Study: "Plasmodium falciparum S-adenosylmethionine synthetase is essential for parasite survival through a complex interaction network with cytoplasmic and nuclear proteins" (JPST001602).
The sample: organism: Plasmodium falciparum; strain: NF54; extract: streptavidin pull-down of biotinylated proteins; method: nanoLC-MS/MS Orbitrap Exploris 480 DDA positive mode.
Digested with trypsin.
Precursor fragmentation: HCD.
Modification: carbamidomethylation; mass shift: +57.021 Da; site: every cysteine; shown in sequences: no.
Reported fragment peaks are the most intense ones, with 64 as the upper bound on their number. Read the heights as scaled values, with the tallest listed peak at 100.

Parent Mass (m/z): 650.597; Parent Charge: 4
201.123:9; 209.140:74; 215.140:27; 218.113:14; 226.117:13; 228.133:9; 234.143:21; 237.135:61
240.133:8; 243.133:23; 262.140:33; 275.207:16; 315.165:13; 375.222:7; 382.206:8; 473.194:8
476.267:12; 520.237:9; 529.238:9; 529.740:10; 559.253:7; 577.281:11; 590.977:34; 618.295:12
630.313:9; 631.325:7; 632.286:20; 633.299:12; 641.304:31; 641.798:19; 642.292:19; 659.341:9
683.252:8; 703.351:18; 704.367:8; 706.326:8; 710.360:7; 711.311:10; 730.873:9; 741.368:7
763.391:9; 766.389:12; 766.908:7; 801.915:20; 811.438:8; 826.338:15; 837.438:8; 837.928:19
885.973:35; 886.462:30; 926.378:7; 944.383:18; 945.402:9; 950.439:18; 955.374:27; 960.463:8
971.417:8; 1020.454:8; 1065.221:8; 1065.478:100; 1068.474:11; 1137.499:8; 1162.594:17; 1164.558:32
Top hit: LSNLSVGSAPAAAAQVTTEKPSEDKK, probable, 90%
Elemental formula: C110H187N31O41; Theoretical neutral mass: 2598.3501 Da; Cleavages seen: 11 of 25; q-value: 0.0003; Order not shown by the fragments: L1-S2, L4-A9, A14-Q15, T17-K20, P21-D24
Annotated peaks: 275.207: y2, 703.351: y6, 1162.594: y10, 631.325: y11^2, 730.873: y13^2, 766.389: y14^2, 801.915: y15^2, 837.438: y16^2, 885.973: y17^2, 590.977: y17^3, 201.123: b2, 315.165: b3, 741.368: b8-NH3, 811.438: b9-H2O